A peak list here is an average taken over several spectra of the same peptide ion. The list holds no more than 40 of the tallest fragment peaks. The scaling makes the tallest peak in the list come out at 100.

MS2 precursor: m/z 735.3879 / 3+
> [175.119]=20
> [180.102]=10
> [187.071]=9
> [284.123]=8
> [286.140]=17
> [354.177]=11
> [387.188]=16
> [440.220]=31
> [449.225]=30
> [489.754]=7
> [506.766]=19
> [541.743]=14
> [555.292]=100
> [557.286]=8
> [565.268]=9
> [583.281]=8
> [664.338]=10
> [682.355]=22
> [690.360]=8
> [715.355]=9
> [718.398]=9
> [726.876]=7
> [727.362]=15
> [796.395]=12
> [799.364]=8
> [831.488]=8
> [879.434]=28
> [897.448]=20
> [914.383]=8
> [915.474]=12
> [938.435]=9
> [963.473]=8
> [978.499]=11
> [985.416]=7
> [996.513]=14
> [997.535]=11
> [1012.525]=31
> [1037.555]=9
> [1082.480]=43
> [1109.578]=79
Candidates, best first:
* PGAQQTVNTVVPPSLSAHC[Carbamidomethyl]LK	very strong
Mods: carbamidomethylation on C19 | Calculated mass: 2203.1419 Da | Share of listed intensity explained: 56% | Bond coverage: 11 of 20 | Protein match: Magnesium-transporting ATPase, P-type 1 (mgtA, P0ABB8) | Taxon: Escherichia coli
Matched peaks: 354.18 -> b4, 506.77 -> y9++, 555.29 -> y10++, 557.29 -> y4, 565.27 -> b6-H2O, 583.28 -> b6, 664.34 -> b7-H2O, 682.36 -> b7, 715.36 -> y6, 796.40 -> b8, 879.43 -> b9-H2O, 897.45 -> b9, 915.47 -> y8, 978.50 -> b10-H2O, 996.51 -> b10, 1012.53 -> y9, 1109.58 -> y10

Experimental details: Source species: Escherichia coli. Fragment ions were generated by HCD.